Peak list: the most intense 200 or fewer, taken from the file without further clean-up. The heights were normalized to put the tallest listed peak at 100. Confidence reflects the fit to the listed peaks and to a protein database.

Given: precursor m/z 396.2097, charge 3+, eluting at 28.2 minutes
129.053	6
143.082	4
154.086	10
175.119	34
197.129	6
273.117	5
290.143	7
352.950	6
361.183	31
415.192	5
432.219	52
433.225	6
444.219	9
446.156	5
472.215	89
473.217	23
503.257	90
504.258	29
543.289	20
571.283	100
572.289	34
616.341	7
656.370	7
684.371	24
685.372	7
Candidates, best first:
1) DRAEVIAAADR: very high
Molecular formula: C48H83N17O18; Calculated mass: 1185.6102 Da; Precursor mass error: -2.5 ppm; Bond coverage: 7 of 10; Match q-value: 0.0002; Precursor neutral mass: 1185.607 Da; Order not fixed by the main ion series: D1-E4
Ions assigned: internal AA at 143.082; y1 at 175.119; y2-NH3 at 273.117; y2 at 290.143; y3 at 361.183; y4-NH3 at 415.192; y4 at 432.219; y4 isotope at 433.225; a4 at 444.219; b4 at 472.215; b4 isotope at 473.217; y5 at 503.257; y5 isotope at 504.258; a5 at 543.289; b5 at 571.283; b5 isotope at 572.289; y6 at 616.341; a6 at 656.370; b6 at 684.371; b6 isotope at 685.372

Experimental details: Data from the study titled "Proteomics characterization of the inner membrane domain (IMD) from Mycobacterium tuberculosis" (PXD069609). Biological source: Mycobacterium tuberculosis TBR27. Sample details: material: inner membrane domain fraction; medium: Middlebrook 7H9 with OADC. Digestion protease: trypsin. Instrument used: Q Exactive.